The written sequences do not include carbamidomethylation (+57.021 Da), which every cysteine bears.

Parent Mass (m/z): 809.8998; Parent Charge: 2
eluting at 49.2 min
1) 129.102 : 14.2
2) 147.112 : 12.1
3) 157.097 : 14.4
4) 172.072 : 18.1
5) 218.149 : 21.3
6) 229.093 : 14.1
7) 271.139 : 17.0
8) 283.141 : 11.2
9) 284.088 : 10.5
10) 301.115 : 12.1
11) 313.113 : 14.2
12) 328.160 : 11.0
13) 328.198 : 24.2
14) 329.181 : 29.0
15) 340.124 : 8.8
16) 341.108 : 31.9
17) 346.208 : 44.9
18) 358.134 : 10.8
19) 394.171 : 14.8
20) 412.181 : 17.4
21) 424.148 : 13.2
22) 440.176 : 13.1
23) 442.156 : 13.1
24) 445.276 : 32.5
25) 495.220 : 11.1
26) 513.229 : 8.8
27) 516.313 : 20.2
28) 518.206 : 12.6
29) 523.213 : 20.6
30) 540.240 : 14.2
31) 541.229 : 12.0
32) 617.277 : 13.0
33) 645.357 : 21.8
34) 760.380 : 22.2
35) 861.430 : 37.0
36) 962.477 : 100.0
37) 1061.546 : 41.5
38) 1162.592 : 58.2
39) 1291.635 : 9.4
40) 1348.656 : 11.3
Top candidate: VGNGETVTTDEAVQAK
Certainty: 0.99
Modifications: none
Chemical formula: C66H111N19O28
Precursor error: +0.3 ppm
Explained intensity: 76%
Bonds covered: 14 of 15
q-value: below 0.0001
Protein match: Titin isoform X1 (ttn.1, A0AC58GHJ4)
Residues: 7444-7459
Species: Danio rerio
Order taken from the database: V1-G2
Fragment assignments: 147.112 is y1 | 218.149 is y2 | 346.208 is y3 | 445.276 is y4 | 516.313 is y5 | 645.357 is y6 | 760.380 is y7 | 861.430 is y8 | 962.477 is y9 | 1061.546 is y10 | 1162.592 is y11 | 1291.635 is y12 | 1348.656 is y13 | 157.097 is b2 | 271.139 is b3 | 328.160 is b4 | 328.198 is y3-H2O | 329.181 is y3-NH3 | 440.176 is b5-NH3 | 540.240 is b6-H2O | 541.229 is b6-NH3 | 129.102 is a2 | 172.072 is internal GN | 229.093 is internal GNG | 301.115 is internal NGE | 358.134 is internal GNGE

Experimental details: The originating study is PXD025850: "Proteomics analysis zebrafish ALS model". Sample source (organism): Danio rerio. Conditions of this sample: material: whole larvae; time: 6 days post fertilization. Enzyme: trypsin. Analysis was carried out on Q Exactive.